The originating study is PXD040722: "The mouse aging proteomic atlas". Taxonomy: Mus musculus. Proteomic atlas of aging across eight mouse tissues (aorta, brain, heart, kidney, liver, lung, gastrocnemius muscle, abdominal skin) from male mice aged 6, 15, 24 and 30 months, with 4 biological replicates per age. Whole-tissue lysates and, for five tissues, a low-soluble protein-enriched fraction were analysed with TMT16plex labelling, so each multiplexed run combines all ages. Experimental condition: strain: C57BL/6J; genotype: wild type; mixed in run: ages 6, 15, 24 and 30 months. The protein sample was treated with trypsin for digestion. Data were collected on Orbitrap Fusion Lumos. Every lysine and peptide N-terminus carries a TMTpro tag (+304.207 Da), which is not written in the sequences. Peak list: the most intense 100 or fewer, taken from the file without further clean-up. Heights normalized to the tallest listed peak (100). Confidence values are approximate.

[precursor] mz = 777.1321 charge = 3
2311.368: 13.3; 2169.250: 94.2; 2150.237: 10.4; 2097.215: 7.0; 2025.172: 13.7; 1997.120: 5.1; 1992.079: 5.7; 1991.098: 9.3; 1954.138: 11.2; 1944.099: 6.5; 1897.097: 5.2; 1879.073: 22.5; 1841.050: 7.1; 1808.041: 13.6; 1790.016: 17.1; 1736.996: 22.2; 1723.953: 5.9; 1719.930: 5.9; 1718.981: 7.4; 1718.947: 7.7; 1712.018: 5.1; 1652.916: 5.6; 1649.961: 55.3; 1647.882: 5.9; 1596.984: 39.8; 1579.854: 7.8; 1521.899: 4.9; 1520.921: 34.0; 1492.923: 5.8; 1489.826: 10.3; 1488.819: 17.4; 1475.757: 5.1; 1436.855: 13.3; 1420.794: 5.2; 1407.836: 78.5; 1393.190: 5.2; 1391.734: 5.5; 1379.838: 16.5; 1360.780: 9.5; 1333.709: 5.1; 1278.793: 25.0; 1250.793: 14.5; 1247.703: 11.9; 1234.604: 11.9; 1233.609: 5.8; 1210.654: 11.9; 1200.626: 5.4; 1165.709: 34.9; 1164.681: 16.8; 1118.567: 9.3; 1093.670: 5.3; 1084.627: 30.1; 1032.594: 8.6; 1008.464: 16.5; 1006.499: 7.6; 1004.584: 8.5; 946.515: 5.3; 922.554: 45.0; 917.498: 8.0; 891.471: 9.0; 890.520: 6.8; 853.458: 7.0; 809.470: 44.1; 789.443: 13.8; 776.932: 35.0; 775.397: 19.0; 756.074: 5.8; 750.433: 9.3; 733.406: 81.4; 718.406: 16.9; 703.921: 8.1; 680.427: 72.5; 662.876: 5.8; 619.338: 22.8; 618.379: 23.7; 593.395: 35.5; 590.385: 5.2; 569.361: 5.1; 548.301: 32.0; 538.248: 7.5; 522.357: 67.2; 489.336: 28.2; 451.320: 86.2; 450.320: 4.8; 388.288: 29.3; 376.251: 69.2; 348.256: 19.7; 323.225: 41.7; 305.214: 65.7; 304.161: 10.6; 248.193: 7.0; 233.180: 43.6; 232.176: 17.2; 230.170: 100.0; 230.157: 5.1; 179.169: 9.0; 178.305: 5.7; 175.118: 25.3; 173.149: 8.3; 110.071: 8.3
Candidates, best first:
  ALEDKLELESAAK [near certain]
Mods: only the fixed ones | Molecular formula: C85[13C]21H180N18[15N]6O32 | Calculated monoisotopic mass: 2328.3722 Da | Mass error: +1.0 ppm | Share of listed intensity explained: 53% | Bonds covered: 12 of 12 | Protein's organism: Mus musculus | Precursor neutral mass: 2328.374 Da | Stretches of unproven order: none
Peaks accounted for: 451.320 y1, 733.406 b4, 1407.836 b7, 680.427 y4, 376.251 b1, 522.357 y2, 305.214 whole tag, 1649.961 b9, 922.554 y6, 809.470 y5, 1596.984 y9, 593.395 y3, 1165.709 b5, 1520.921 b8, 489.336 b2, 1278.793 b6, 618.379 b3, 1879.073 b12, 1736.996 b10, 348.256 a1, 1790.016 b11-H2O, 1164.681 y8, 1379.838 a7, 1250.793 a6, 1808.041 b11, 1954.138 y12, 1718.981 b10-H2O, 1841.050 y11, 1492.923 a8, 590.385 a3, 1712.018 y10